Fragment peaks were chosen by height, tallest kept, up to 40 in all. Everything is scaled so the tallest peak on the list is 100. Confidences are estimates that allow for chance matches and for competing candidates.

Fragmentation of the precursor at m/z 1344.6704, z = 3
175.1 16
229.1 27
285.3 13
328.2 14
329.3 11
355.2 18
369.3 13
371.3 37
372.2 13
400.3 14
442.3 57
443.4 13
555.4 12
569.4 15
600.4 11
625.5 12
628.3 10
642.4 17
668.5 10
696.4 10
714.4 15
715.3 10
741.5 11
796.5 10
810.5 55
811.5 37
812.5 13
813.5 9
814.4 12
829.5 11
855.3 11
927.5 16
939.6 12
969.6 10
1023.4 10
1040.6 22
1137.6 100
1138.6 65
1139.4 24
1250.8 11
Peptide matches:
- VEVQGDLNNALTQN[+0.9840]PEQMNNVAVNSTLPTEPATVAPVR: 0.10
- VEVQGDLNNALTQNPEQMNN[+0.9840]VAVNSTLPTEPATVAPVR: 0.05
- VEVQGDLNNALTQNPEQMN[+0.9840]NVAVNSTLPTEPATVAPVR: 0.05
- VEVQGDLNNALTQNPEQMNNVAVN[+0.9840]STLPTEPATVAPVR: 0.05
- something else: 0.75
The doubt is over which residue is modified.
Neutral mass: 4030.989 Da
Marked peaks, assuming the first: y1 175.1, b2 229.1, b3 328.2, y3 371.3, y3 M+1 372.2, y4 442.3, y4 M+1 443.4, y11++ 569.4, y6-NH3 625.5, b6 628.3, y6 642.4, y7-NH3 696.4, b7 741.5, y8 810.5, y8 M+1 811.5, b8 855.3, y9 939.6, b9 969.6, y10 1040.6, y11 1137.6, y11 M+1 1138.6, y12 1250.8

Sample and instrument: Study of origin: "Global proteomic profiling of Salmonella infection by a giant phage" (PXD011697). Experimental condition: organism: Salmonella enterica serovar Typhimurium; material: cells; medium: M9CA medium with glucose. Protein digestion was performed with trypsin. The data come from Orbitrap Fusion Lumos. Expect fragment mass errors of up to 0.5 m/z.